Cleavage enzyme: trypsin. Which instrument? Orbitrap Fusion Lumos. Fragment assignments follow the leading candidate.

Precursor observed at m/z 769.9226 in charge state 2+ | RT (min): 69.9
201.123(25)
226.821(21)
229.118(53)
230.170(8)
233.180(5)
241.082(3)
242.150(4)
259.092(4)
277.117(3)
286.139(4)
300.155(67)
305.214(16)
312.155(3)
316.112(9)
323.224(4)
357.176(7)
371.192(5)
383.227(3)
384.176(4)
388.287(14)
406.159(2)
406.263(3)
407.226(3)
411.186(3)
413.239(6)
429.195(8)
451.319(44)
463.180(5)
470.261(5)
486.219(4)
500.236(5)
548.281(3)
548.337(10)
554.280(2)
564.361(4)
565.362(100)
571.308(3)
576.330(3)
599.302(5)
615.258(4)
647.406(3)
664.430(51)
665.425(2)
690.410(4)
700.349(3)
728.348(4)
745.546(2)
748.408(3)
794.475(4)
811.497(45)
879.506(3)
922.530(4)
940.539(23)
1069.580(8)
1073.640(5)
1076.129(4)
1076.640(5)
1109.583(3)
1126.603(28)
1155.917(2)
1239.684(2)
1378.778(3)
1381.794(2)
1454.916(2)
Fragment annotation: a2 = 201.12, b2 = 229.12, internal-EE-H2O = 241.08, internal-ALG = 242.15, internal-EE = 259.09, internal-EF = 277.12, b3 = 300.16, cleaved tag = 305.21, internal-GEE = 316.11, internal-ALGE = 371.19, internal-EEF = 406.16, b4 = 413.24, internal-LGEE = 429.20, y1 = 451.32, internal-GEEF = 463.18, b5 = 470.26, y2-NH3 = 548.34, y2 = 565.36, a6 = 571.31, b6 = 599.30, y3-NH3 = 647.41, y3 = 664.43, a7 = 700.35, b7 = 728.35, y4-NH3 = 794.48, y4 = 811.50, y5-H2O = 922.53, y5 = 940.54, y6 = 1069.58, y7-NH3 = 1109.58, y7 = 1126.60, y8 = 1239.68
Leading candidate: DIALGEEFVNK(tmtpro) (confidence 0.99)
Modified residues: a TMTpro tag on K11 | Chemical formula: C63[13C]7H112N14[15N]2O22 | Calculated mass: 1537.8313 Da | Bond coverage: 9 of 10 | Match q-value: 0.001 | Observed mass: 1537.831 Da | Order not shown by the fragments: D1-I2